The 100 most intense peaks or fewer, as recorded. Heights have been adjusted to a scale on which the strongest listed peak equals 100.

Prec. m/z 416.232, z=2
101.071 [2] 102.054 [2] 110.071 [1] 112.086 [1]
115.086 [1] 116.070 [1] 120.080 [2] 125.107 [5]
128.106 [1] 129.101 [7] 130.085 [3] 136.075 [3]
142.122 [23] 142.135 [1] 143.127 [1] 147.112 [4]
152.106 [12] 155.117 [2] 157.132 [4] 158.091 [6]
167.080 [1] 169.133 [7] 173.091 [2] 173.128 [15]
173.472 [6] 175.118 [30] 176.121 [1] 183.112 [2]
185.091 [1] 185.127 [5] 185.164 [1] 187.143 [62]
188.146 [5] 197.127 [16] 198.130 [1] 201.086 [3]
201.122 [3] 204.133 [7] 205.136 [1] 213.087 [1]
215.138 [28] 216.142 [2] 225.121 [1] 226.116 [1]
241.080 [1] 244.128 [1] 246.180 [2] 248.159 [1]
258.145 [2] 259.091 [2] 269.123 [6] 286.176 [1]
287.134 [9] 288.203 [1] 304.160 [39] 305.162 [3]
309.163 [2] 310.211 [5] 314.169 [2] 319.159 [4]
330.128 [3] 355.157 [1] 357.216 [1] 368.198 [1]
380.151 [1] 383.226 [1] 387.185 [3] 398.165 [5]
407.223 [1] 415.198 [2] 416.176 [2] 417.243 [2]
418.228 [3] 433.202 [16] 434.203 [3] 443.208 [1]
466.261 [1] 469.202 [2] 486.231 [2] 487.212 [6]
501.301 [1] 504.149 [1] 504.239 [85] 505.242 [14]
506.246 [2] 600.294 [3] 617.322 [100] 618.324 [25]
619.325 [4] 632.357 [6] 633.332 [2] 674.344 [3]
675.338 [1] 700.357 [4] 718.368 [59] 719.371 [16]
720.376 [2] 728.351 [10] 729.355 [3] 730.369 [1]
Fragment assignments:
175.118 → y1 +R
304.160 → y2 +E
433.202 → y3 +E
504.239 → y4 +A
617.322 → y5 +I
309.163 → y5++
718.368 → y6 +T
215.138 → b2 +LT
158.091 → y1-NH3
287.134 → y2-NH3
486.231 → y4-H2O
487.212 → y4-NH3
600.294 → y5-NH3
700.357 → y6-H2O
197.127 → b2-H2O
310.211 → b3-H2O
187.143 → a2
407.223 → parent-H2O++
157.132 → int IA-CO
173.091 → int AE-CO
185.127 → int IA
201.086 → int AE
241.080 → int EE-H2O
259.091 → int EE
286.176 → int TIA
314.169 → int IAE
330.128 → int AEE
443.208 → int IAEE
102.054 → Imm-E
112.086 → Imm-R-NH3
176.121 → y1 isotope
188.146 → a2 isotope
198.130 → b2-H2O isotope
216.142 → b2 isotope
305.162 → y2 isotope
434.203 → y3 isotope
505.242 → y4 isotope
506.246 → y4 2nd isotope
618.324 → y5 isotope
619.325 → y5 2nd isotope
719.371 → y6 isotope
720.376 → y6 2nd isotope
Assignment: LTIAEER
Posterior probability: 99%
Intensity explained: 75% | Bonds covered: 6 of 6 | Observed mass: 830.449 Da | Order not shown by the fragments: none

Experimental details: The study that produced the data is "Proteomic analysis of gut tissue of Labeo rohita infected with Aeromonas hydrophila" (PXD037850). Sample: Labeo rohita. Sample details: material: intestine tissue; treatment: vehicle (PBS injection); time: 48 hours post infection. enzyme=trypsin. The instrument in this experiment was Orbitrap Fusion; ions were fragmented by HCD.